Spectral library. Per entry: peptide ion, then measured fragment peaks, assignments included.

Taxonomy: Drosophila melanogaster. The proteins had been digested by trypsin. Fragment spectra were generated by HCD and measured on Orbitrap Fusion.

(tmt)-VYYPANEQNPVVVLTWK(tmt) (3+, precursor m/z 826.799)
  136.076|5.2 imm(Y)
  169.133|24.1 internal-PV-CO
  197.128|23.3 internal-PV
  212.103|3.6 internal-NP
  226.082|8.5 internal-NE-H2O
  230.170|41.6 intact tag
  240.098|5.0
  243.109|5.6 internal-QN
  244.093|7.6 internal-NE
  248.180|3.5
  277.118|3.3
  283.140|9.0 internal-PAN
  294.144|3.5
  296.196|18.6 internal-PVV
  301.207|3.5
  301.243|7.1 a1
  311.171|6.7 internal-NPV
  329.238|19.0 b1
  354.140|4.6 internal-NEQ-H2O
  355.124|3.9
  372.151|4.3 internal-NEQ
  376.275|60.0 y1
  376.712|4.1
  395.265|6.9 internal-PVVV
  410.239|3.2 internal-NPVV
  412.182|8.0 internal-PANE
  489.359|3.8
  492.301|40.9 b2
  523.214|3.7
  533.773|8.2
  540.240|4.1 internal-PANEQ
  562.354|51.6 y2
  627.370|12.6 a3
  637.257|4.7
  646.311|4.9
  654.284|7.3 internal-PANEQN
  654.824|9.4
  655.327|9.5
  655.365|100.0 b3
  663.402|56.9 y3
  669.346|3.3
  703.350|4.2
  703.852|4.6
  730.875|4.0
  744.372|5.1
  752.418|4.3 b4
  758.476|3.3 y4-H2O
  770.533|3.4
  776.486|39.0 y4
  795.460|4.6 a5
  823.454|38.0 b5
  875.554|29.6 y5
  909.502|4.8 a6
  937.497|22.9 b6
  974.623|20.2 y6
  1038.544|4.8 a7
  1066.539|20.4 b7
  1073.692|3.9 y7
  1170.743|9.6 y8
  1171.746|9.6 y8 iso1
  1194.598|11.0 b8
  1291.614|5.4 b9-NH3
  1308.641|18.2 b9
  1309.644|22.5 b9 iso1
Est. probability: 0.99

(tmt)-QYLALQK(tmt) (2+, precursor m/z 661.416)
  136.076|2.9 imm(Y)
  173.150|6.6
  175.119|1.7
  175.156|2.9
  176.160|6.5
  186.153|5.6
  188.160|6.0
  213.087|1.7
  229.167|2.5
  230.170|100.0 intact tag
  247.197|6.8
  248.181|3.8
  249.160|2.1 internal-YL-CO
  277.155|3.4 internal-YL
  288.203|1.7
  313.244|2.6
  330.234|31.8 a1
  330.270|1.8
  332.193|1.4
  348.192|5.5 internal-YLA
  357.224|1.6
  358.229|76.2 b1
  376.276|49.2 y1
  459.293|1.4
  476.250|1.6
  486.324|3.3 y2-H2O
  487.308|7.7 y2-NH3
  489.360|4.9
  493.297|17.4 a2
  504.335|43.2 y2
  520.290|1.5
  521.292|59.3 b2
  531.329|1.5
  533.339|1.7
  598.413|2.0
  602.444|2.3
  606.382|11.9 a3
  617.419|40.7 y3
  634.377|55.3 b3
  638.906|1.6
  652.412|1.9 p-H2O++
  652.903|14.2 p-NH3++
  677.419|4.3 a4
  688.386|1.8 b4-NH3
  688.456|51.2 y4
  705.414|62.9 b4
  790.503|4.5 a5
  797.509|1.8
  801.540|31.0 y5
  807.478|1.7
  809.487|1.9
  818.498|31.5 b5
  835.525|5.1
  918.561|2.4 a6
  946.557|15.3 b6
  964.607|35.0 y6
  1075.637|3.3
  1092.662|11.7
  1146.675|3.0
  1147.674|4.1
  1149.683|5.7
  1163.699|18.7
  1164.699|38.8
  1166.707|45.8
Est. probability: 0.99

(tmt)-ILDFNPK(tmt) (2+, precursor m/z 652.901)
  120.081|12.5 imm(F)
  159.076|2.1
  173.092|2.4
  173.150|3.4
  175.119|2.0
  176.160|4.4
  183.113|2.8
  186.153|2.3
  188.160|4.5
  197.128|3.2
  201.087|3.3
  210.149|6.2
  229.167|3.0
  230.170|94.0 intact tag
  243.134|5.7
  248.181|2.7
  315.202|2.6
  315.259|30.8 a1
  316.198|2.8
  337.212|2.5
  342.269|2.5
  343.254|41.9 b1
  376.275|21.0 y1
  386.259|2.4
  428.343|3.2 a2
  442.726|2.4
  455.318|1.9 y2-H2O
  456.338|20.1 b2
  472.325|2.2
  473.328|100.0 y2
  473.365|2.5
  498.250|2.1
  499.380|2.1
  530.349|2.3
  555.272|20.7
  570.342|3.2 y3-NH3
  571.365|70.0 b3
  587.371|14.0 y3
  598.339|2.2
  643.896|2.2 p-H2O++
  644.389|4.6 p-NH3++
  674.345|9.8
  690.438|6.5 a4
  702.340|29.5
  711.460|3.1
  718.433|17.6 b4
  734.439|30.0 y4
  782.497|2.0
  787.462|1.9
  804.481|10.8 a5
  815.422|4.0
  832.476|38.0 b5
  849.466|14.2 y5
  884.446|5.0
  902.457|4.1
  947.539|3.0
  962.550|23.5 y6
  1075.634|5.9
  1129.646|3.6
  1130.646|4.4
  1132.654|4.6
  1146.671|12.4
  1147.671|22.9
  1149.678|20.1
Est. probability: 0.99

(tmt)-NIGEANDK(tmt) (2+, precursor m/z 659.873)
  173.150|3.6
  176.160|5.7
  186.154|4.6
  188.160|6.5
  229.168|2.1
  230.171|100.0 intact tag
  247.198|4.5
  248.182|1.6
  273.213|4.6
  299.193|1.2
  313.245|3.9
  316.220|15.4 a1
  331.256|1.2
  343.212|1.2
  344.214|69.9 b1
  345.199|3.4
  359.251|1.5 y1-NH3
  375.274|1.2
  376.277|66.2 y1
  429.304|19.0 a2
  457.300|19.2 b2
  474.279|1.0 y2-NH3
  491.306|8.2 y2
  514.322|9.5 b3
  588.323|1.6 y3-NH3
  605.349|8.1 y3
  615.370|6.1 a4
  643.365|16.1 b4
  650.871|2.3 p-H2O++
  651.364|9.2 p-NH3++
  676.386|10.7 y4
  686.408|1.1 a5
  714.403|5.7 b5
  805.431|2.1 y5
  828.447|3.1 b6
  862.453|12.1 y6
  926.449|1.2 b7-NH3
  943.475|10.3 b7
  961.486|3.5
  975.539|5.3 y7
  1089.584|3.6
  1143.600|1.9
  1144.598|2.6
  1146.604|2.5
  1160.622|5.6
  1161.621|12.1
  1163.627|12.8
Est. probability: 0.99

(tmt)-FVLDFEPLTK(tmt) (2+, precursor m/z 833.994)
  120.081|17.4 imm(F)
  136.076|4.6
  171.113|7.6
  173.149|3.6
  176.159|6.8
  186.153|4.0
  188.160|7.1
  199.108|13.4
  211.144|3.7 internal-PL
  230.170|100.0 intact tag
  248.123|6.3
  248.180|6.1
  343.253|8.2
  345.176|14.1
  349.243|18.8 a1
  376.275|47.4 y1
  377.238|56.7 b1
  401.720|4.9
  402.254|3.5
  414.291|6.9
  448.311|9.7 a2
  476.306|40.8 b2
  477.324|24.2 y2
  507.315|8.2
  510.768|14.0
  514.257|5.9
  529.334|3.5
  530.333|4.1
  542.768|11.9
  545.331|8.3
  563.269|4.1
  578.306|5.1
  589.390|15.8 b3
  592.301|6.7
  620.400|4.1
  621.307|6.1
  673.390|8.0
  687.459|85.6 y4
  704.417|63.9 b4
  707.431|10.9
  727.382|8.6
  791.379|8.4
  798.492|6.0 y5-H2O
  802.431|28.3
  806.499|6.9
  816.502|10.2 y5
  823.491|8.0 a5
  825.489|3.7
  826.450|10.5
  851.486|17.7 b5
  877.537|9.6
  890.448|8.2
  921.508|5.6
  949.500|15.4
  952.534|10.3 a6
  963.570|19.7 y6
  980.528|39.0 b6
  1032.537|13.2
  1078.596|12.2 y7
  1096.533|10.4
  1191.679|11.0 y8
  1290.747|5.5 y9
  1508.851|5.3
  1509.855|9.7
Est. probability: 0.99